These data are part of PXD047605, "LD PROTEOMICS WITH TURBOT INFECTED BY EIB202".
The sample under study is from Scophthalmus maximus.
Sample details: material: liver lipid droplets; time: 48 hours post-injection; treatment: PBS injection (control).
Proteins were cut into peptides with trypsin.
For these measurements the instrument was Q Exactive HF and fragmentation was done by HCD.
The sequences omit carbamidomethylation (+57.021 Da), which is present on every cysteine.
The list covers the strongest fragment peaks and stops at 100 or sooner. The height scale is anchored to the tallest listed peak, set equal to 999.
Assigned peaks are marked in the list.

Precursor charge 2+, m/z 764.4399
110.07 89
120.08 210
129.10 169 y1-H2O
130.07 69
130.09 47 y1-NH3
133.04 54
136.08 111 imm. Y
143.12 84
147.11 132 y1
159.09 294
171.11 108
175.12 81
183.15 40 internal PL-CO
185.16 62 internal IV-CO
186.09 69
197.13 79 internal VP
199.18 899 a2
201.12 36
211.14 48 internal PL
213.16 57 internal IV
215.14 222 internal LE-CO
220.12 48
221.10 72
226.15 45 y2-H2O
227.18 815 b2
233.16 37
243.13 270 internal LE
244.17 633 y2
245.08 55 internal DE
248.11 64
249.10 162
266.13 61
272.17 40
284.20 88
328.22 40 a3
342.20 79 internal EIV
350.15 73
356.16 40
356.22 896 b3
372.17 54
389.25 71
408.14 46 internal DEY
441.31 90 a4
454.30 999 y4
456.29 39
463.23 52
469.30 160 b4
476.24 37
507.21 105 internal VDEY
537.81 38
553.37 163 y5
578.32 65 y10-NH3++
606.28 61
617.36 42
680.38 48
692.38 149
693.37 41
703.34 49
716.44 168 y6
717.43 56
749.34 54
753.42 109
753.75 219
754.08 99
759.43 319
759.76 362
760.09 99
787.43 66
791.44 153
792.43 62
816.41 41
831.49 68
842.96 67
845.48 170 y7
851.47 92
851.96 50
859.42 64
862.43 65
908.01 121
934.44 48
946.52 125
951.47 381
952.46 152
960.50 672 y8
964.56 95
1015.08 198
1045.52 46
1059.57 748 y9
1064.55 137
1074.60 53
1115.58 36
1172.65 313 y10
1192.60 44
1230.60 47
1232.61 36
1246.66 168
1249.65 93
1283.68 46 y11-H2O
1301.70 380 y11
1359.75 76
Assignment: LLEIVDEYVPLPK
P(correct): 0.99
Mods: none
Calculated mass: 1526.8596 Da
Precursor error: +3.7 ppm
Share of listed intensity explained: 58%
Backbone bonds with an ion: 10 of 12
Further peaks fit a co-eluting peptide: QHTLLQTLLGDKDTLIDTLR [z=3] - y1 175.12, b2 266.13, y3 389.25, y5 617.36, y7 831.49, y8 946.52, y11 1246.66, y12 1359.75